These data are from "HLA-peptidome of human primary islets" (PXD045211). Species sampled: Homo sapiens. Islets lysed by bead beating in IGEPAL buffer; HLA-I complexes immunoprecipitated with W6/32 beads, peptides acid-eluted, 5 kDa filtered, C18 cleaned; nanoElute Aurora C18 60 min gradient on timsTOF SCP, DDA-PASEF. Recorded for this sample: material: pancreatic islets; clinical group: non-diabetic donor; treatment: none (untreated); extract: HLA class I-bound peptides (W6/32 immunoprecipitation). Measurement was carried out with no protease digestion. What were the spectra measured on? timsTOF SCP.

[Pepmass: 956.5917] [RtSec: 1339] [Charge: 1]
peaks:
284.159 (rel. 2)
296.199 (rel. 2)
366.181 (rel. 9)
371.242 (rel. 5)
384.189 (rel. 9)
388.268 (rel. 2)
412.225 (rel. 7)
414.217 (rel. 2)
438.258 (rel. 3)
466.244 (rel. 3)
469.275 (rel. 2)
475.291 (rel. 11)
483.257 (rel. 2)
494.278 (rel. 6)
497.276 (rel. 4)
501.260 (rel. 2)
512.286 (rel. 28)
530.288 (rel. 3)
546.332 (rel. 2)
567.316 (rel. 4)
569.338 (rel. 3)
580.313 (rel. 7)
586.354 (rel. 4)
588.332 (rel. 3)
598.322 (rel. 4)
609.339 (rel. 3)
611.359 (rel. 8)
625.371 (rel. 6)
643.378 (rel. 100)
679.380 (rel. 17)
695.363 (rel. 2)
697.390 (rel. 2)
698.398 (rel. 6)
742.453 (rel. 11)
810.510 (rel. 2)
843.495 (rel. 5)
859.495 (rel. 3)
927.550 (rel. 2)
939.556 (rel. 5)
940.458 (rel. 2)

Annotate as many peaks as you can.
388.268 = y3 +QKL, 475.291 = y4 +S, 546.332 = y5 +A, 643.378 = y6 +P, 742.453 = y7 +V, 843.495 = y8 +T, 569.338 = b6, 697.390 = b7 +Q, 625.371 = y6-H2O, 679.380 = b7-H2O, 939.556 = precursor-NH3, 384.189 = int PASQ, 512.286 = int PASQK

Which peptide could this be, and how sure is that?
#1 ITVPASQKL 99%

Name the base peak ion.
What appears at m/z 643.378 is y6, namely the last 6 residues (PASQKL), charge 1+.

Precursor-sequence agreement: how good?
With a calculated m/z of 956.5775, the error comes to +14.8 ppm.